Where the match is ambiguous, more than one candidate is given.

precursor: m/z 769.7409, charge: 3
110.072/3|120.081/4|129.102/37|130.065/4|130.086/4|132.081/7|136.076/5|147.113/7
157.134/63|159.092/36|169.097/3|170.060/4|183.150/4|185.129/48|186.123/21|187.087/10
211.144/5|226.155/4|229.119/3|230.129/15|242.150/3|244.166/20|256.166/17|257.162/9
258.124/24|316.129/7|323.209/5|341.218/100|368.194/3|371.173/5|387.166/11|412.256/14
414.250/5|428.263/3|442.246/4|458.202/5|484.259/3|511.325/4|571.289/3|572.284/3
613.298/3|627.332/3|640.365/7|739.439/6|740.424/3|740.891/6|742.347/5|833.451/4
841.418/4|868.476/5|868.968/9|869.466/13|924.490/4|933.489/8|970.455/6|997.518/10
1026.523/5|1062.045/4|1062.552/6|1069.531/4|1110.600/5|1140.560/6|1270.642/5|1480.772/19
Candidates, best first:
* AIAWEAGKPLC[Carbamidomethyl]IEEVEVAPPK: very strong
Formula: C105H167N25O31S | Calculated monoisotopic mass: 2306.1981 Da | Share of listed intensity explained: 89% | From protein: All-trans-retinol dehydrogenase [NAD(+)] ADH4 (ADH4, P08319) | Position in protein: 13-33 | Residues whose order the peaks leave open: A1-I2, G7-K8
Fragment matches: y1-H2O = 129.102, y1-NH3 = 130.086, y1 = 147.113, a2 = 157.134, Imm-W = 159.092, internal AP = 169.097, internal PL-CO = 183.150, b2 = 185.129, internal GK = 186.123, internal PL = 211.144, y2-H2O = 226.155, internal EV = 229.119, internal AW-CO = 230.129, y2 = 244.166, b3 = 256.166, internal AGK = 257.162, internal AW = 258.124, internal WE = 316.129, y3-H2O = 323.209, y3 = 341.218, internal PLC[Carbamidomethyl] = 371.173, internal AWE = 387.166, y4 = 412.256, a4 = 414.250, b4 = 442.246, internal AWEA = 458.202, internal PLC[Carbamidomethyl]I = 484.259, y5 = 511.325, b5 = 571.289, internal PLC[Carbamidomethyl]IE = 613.298, y6 = 640.365, y7 = 739.439, y13^2+ = 740.891, internal PLC[Carbamidomethyl]IEE = 742.347, y15^2+ = 833.451, y8 = 868.476, y16^2+ = 868.968, y16^2+ isotope = 869.466, b9 = 924.490, y17^2+ = 933.489, y9 = 997.518, y18^2+ = 1026.523, y19^2+ = 1062.045, y19^2+ isotope = 1062.552, y10 = 1110.600, y11 = 1270.642, y13 = 1480.772

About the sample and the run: organism=Homo sapiens. Conditions of this sample: material: liver tissue; method: LC-MS/MS, Q Exactive HF. These are HCD spectra.